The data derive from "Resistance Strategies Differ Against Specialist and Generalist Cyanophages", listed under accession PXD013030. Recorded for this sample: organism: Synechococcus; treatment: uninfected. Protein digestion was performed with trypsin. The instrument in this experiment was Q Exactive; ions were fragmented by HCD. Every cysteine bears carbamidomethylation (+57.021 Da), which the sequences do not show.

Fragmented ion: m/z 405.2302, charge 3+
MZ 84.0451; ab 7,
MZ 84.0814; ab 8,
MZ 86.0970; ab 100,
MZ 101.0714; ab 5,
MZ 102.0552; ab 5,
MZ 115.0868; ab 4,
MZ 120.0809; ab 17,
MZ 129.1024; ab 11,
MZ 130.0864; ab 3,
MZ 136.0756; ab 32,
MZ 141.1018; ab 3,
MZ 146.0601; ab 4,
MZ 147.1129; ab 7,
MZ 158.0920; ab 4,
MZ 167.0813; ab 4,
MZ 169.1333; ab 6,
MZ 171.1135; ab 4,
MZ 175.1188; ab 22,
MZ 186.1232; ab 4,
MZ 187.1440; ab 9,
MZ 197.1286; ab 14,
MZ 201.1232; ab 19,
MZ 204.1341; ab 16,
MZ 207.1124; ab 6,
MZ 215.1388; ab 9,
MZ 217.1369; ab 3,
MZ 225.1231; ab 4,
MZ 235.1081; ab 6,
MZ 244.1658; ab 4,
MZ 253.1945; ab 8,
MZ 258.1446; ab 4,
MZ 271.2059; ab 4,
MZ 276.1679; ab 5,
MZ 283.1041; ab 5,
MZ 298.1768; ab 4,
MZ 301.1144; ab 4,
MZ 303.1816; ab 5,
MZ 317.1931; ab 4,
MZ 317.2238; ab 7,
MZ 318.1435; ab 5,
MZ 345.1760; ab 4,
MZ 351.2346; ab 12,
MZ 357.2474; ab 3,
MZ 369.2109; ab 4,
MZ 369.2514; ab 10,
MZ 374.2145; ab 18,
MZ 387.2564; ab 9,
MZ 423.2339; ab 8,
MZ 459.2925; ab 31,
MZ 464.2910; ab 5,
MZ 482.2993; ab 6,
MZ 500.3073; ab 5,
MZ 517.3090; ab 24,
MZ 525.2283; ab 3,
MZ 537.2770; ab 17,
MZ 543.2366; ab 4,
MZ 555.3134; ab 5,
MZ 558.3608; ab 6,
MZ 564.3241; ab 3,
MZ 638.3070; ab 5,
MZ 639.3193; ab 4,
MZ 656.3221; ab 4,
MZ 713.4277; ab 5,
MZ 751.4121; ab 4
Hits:
1) ELEGNLVAAIGK: confident
Chemical formula: C53H92N14O18
Theoretical neutral mass: 1212.6714 Da
Mass error: -2.2 ppm
Intensity explained: 39%
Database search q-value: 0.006
Residues whose order the peaks leave open: E1-N5, A8-I10
Annotated peaks: 147.11 is y(1) | 204.13 is y(2) | 459.29 is y(5) | 558.36 is y(6) | 543.24 is b(5) | 656.32 is b(6) | 129.10 is y(1)-H2O | 130.09 is y(1)-NH3 | 186.12 is y(2)-H2O | 225.12 is b(2)-H2O | 525.23 is b(5)-H2O | 102.06 is a(1) | 215.14 is a(2) | 283.10 is internal EGN-H2O | 301.11 is internal EGN | 84.05 is Imm-E-H2O | 84.08 is Imm-K-NH3 | 86.10 is Imm-L/I